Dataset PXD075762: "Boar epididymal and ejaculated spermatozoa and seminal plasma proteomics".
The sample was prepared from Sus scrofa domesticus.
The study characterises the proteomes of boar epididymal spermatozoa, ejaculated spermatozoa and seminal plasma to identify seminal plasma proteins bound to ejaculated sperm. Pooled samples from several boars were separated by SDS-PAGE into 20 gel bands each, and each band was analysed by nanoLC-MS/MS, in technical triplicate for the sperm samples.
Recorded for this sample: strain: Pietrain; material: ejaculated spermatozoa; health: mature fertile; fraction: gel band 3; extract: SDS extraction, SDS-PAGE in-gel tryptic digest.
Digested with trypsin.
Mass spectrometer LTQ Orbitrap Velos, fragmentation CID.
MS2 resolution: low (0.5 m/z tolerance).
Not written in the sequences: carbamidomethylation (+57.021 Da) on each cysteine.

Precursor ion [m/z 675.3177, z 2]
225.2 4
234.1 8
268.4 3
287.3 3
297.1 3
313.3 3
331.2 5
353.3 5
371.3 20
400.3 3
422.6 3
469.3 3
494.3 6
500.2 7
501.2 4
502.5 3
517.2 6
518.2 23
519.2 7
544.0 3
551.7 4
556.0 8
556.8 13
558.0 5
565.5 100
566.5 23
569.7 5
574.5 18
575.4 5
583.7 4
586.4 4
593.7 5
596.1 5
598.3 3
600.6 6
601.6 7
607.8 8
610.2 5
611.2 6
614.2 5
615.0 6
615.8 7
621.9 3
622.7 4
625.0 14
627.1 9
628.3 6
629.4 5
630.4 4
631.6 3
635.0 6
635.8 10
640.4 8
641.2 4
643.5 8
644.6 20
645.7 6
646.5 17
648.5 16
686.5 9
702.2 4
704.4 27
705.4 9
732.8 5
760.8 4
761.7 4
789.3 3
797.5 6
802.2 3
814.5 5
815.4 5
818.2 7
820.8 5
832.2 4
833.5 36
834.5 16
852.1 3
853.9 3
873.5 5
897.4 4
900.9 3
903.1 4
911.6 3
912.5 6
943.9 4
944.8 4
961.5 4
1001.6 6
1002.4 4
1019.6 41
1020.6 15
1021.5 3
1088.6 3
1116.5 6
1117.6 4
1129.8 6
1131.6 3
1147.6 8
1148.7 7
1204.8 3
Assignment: TTQWEWFHSK
Confidence: confident, 99%
Error: +0.6 ppm
Intensity explained: 50%
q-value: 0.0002
From protein: Radial spoke head 6 homolog A (RSPH6A, A0A287AGL6)
Species: Sus scrofa
Neutral mass: 1348.621 Da
Order not fixed by the main ion series: S9-K10
Fragment annotation: 234.1 -> y2+; 313.3 -> b3-H2O+; 331.2 -> b3+; 371.3 -> y3+; 517.2 -> b4+; 518.2 -> y4+; 519.2 -> y4+ M+1; 565.5 -> y8-H2O++; 574.5 -> y8++; 625.0 -> y9++; 628.3 -> b5-H2O+; 646.5 -> b5+; 686.5 -> y5-H2O+; 704.4 -> y5+; 705.4 -> y5+ M+1; 833.5 -> y6+; 834.5 -> y6+ M+1; 961.5 -> b7-H2O+; 1001.6 -> y7-H2O+; 1019.6 -> y7+; 1020.6 -> y7+ M+1; 1116.5 -> b8+; 1117.6 -> b8+ M+1; 1147.6 -> y8+; 1148.7 -> y8+ M+1